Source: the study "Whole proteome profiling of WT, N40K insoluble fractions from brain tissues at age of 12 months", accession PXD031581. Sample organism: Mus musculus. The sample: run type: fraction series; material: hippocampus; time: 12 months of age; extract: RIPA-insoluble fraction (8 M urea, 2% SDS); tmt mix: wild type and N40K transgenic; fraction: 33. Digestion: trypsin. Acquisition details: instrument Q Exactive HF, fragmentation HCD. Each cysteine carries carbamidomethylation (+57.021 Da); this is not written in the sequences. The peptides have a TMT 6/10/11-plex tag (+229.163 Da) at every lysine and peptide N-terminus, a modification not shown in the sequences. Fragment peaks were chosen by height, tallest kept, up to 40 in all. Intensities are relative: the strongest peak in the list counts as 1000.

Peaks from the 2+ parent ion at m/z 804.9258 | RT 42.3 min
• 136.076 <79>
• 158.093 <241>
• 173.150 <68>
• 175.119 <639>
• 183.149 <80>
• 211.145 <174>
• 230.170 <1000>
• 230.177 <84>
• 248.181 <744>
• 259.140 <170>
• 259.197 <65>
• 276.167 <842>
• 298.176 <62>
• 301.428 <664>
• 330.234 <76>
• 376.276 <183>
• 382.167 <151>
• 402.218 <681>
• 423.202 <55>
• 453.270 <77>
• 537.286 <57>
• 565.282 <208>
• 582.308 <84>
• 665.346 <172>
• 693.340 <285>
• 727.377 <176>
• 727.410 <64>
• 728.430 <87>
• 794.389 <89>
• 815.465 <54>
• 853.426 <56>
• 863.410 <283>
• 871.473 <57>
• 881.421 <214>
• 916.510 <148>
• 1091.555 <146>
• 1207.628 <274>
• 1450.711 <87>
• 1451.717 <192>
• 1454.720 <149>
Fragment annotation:
136.076,immonium Y
158.093,y1-NH3
175.119,y1
183.149,internal-PL-CO
211.145,internal-PL
230.170,whole tag
259.140,y2-NH3
259.197,a1
276.167,y2
298.176,internal-SPL
402.218,b2
453.270,internal-PLLE
537.286,a3
565.282,b3
665.346,a4
693.340,b4
728.430,y6
794.389,b5
815.465,y7
853.426,a6
863.410,b6-H2O
881.421,b6
916.510,y8
1091.555,b8
1207.628,y10
Interpretation: GDYQTSPLLETR (0.99)
Modifications: only the fixed ones
Chemical formula: C67[13C]4H114N17[15N]O24
Bonds covered: 8 of 11
Organism: Mus musculus
Neutral mass: 1607.837 Da
Residues whose order the peaks leave open: G1-D2, P7-L8, L9-E10